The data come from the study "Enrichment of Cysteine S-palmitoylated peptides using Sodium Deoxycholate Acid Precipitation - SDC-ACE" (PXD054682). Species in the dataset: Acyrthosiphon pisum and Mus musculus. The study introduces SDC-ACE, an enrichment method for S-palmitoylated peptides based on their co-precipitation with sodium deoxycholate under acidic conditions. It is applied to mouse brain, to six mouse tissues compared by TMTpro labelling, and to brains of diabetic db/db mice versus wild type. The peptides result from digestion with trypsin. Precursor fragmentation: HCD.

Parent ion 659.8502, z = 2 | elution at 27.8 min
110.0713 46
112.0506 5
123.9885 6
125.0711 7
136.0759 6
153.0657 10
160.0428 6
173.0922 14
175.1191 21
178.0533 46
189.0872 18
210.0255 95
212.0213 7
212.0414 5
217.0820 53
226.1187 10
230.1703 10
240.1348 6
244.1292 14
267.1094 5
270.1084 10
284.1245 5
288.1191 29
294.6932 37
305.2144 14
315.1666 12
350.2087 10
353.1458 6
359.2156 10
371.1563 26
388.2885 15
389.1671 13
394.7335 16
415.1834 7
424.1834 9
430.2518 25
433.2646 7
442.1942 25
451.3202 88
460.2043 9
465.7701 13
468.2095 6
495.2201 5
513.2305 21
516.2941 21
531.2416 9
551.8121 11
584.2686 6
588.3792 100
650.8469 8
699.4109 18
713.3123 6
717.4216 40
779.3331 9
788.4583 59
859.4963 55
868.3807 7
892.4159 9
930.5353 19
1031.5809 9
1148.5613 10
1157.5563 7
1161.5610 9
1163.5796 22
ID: SEATAAAEHK(tmtpro) (99%)
Monoisotopic mass: 1317.6849 Da | Error: +0.7 ppm | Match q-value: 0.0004 | Measured neutral mass: 1317.686 Da | Residues whose order the peaks leave open: S1-E2
Marked peaks: immonium H (110.07) | AT internal (173.09) | a2 (189.09) | b2 (217.08) | ATA-H2O internal (226.12) | ATA internal (244.13) | EH internal (267.11) | b3-H2O (270.11) | b3 (288.12) | intact tag (305.21) | ATAA internal (315.17) | b4-H2O (371.16) | b4 (389.17) | y5^2 (430.25) | b5-H2O (442.19) | y1 (451.32) | b5 (460.20) | y6^2 (465.77) | b6-H2O (513.23) | y7^2 (516.29) | b6 (531.24) | y8^2 (551.81) | b7-H2O (584.27) | y2 (588.38) | parent-H2O^2 (650.85) | y3-H2O (699.41) | b8-H2O (713.31) | y3 (717.42) | y4 (788.46) | y5 (859.50) | b9 (868.38) | y6 (930.54) | y7 (1031.58)